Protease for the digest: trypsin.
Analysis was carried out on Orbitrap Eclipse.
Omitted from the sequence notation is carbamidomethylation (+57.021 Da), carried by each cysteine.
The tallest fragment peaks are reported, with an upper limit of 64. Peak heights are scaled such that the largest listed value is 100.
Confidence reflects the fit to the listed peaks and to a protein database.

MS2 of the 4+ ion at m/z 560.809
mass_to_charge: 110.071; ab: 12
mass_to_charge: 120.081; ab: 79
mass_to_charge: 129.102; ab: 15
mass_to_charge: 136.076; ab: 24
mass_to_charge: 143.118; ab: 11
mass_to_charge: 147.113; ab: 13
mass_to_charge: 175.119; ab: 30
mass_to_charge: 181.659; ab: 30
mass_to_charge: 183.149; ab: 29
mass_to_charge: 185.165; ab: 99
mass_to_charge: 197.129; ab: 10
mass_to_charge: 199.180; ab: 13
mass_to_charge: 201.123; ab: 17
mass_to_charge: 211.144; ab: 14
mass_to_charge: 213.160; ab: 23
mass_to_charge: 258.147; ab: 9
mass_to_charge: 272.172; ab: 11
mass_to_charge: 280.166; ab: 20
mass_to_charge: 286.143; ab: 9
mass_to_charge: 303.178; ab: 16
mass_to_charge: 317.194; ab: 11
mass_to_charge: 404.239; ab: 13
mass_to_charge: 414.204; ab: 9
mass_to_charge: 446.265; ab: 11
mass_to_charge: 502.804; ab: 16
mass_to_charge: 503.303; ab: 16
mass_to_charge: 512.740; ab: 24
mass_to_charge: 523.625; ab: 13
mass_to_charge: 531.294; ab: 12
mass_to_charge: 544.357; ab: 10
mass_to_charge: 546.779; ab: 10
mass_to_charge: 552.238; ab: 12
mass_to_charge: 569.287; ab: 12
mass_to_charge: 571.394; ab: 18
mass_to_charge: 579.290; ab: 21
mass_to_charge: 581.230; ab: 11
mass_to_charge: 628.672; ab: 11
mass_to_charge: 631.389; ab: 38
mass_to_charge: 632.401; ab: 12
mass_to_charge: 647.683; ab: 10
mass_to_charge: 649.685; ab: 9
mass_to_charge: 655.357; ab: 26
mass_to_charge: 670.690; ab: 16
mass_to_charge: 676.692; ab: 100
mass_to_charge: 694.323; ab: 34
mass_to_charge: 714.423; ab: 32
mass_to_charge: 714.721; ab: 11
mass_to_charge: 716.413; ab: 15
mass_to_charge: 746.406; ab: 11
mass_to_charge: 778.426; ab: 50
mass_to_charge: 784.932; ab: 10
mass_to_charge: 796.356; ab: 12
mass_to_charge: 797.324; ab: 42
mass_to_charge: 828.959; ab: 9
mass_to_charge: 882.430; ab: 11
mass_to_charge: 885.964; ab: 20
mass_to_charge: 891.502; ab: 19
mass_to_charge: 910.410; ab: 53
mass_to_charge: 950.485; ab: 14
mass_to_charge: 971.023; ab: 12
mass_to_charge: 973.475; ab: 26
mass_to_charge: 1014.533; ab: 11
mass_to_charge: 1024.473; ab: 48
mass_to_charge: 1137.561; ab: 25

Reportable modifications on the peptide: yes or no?
Affirmative: oxidation on M15.

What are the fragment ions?
147.113 y1 +K
544.357 y4 +QLR
631.389 y5 +S
778.426 y6 +M(ox)
891.502 y7 +L
502.804 y8++ +L
784.932 y13++
523.625 y13+++
885.964 y15++ +DS
628.672 y16+++ +L
971.023 y17++ +G
647.683 y17+++
1014.533 y18++ +S
676.692 y18+++
213.160 b2 +VL
129.102 y1-H2O
714.423 y6-CH4SO
185.165 a2
258.147 internal-LSG
110.071 imm(H)
503.303 y8++ M+1

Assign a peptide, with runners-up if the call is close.
VLSGLDSHQAIDLLM(ox)SQLRK (0.99)

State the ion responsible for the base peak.
m/z 676.692 is identified as y18+++, representing the last 18 residues (SGLDSHQAIDLLMSQLRK), charge 3+.